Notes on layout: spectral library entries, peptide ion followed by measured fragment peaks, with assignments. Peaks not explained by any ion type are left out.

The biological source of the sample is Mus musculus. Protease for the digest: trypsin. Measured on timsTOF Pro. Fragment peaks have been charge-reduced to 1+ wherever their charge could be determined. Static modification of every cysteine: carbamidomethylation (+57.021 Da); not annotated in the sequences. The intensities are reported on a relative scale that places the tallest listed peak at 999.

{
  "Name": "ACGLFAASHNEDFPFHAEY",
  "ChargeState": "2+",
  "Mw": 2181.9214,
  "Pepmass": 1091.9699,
  "msms": [[289.09,18,"b3"],[519.21,20,"y4"],[763.34,26,"y6"],[817.85,16,"y14++"],[910.41,23,"y7"],[1154.48,11,"y9"],[1801.78,43,"b16"],[1872.83,15,"b17"],[2001.86,49,"b18"],[2182.93,999,"parent"]]
}
Probability correct: 0.99

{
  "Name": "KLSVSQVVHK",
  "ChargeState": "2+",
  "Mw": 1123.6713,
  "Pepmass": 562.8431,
  "msms": [[242.19,10,"b2"],[266.16,16,"y2-H2O"],[284.17,82,"y2"],[315.16,16,"VSQ internal"],[329.22,15,"b3"],[383.24,56,"y3"],[400.29,26,"a4"],[402.20,16,"SVSQ internal"],[414.23,21,"VSQV internal"],[428.28,30,"b4"],[482.31,32,"y4"],[515.31,15,"b5"],[593.34,17,"y5-NH3"],[610.37,36,"y5"],[643.37,44,"b6"],[679.38,27,"y6-H2O"],[697.40,253,"y6"],[714.45,39,"a7"],[725.42,33,"b7-NH3"],[742.44,116,"b7"],[778.47,14,"y7-H2O"],[796.47,122,"y7"],[813.52,44,"a8"],[823.51,20,"b8-H2O"],[824.49,31,"b8-NH3"],[841.51,218,"b8"],[865.49,74,"y8-H2O"],[883.50,646,"y8"],[961.55,23,"b9-NH3"],[978.57,149,"b9"],[996.58,352,"y9"],[1124.68,999,"parent"]]
}
Probability correct: 0.99

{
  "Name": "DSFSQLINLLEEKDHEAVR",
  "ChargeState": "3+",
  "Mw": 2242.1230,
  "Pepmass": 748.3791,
  "msms": [[235.11,43,"SF internal"],[437.16,83,"b4"],[678.31,74,"b6"],[718.36,54,"y12-NH3++"],[742.69,56,"parent-NH3+++"],[831.45,76,"y14-NH3++"],[894.99,42,"y15-H2O++"],[895.47,120,"y15-NH3++"],[983.49,201,"y8"],[1112.55,71,"y9"],[1225.62,63,"y10"],[1452.74,564,"y12"],[1565.83,710,"y13"],[1678.91,635,"y14"],[1806.96,519,"y15"],[1894.00,999,"y16"],[2024.04,92,"y17-NH3"],[2041.07,234,"y17"],[2243.13,100,"parent"]]
}
Probability correct: 0.99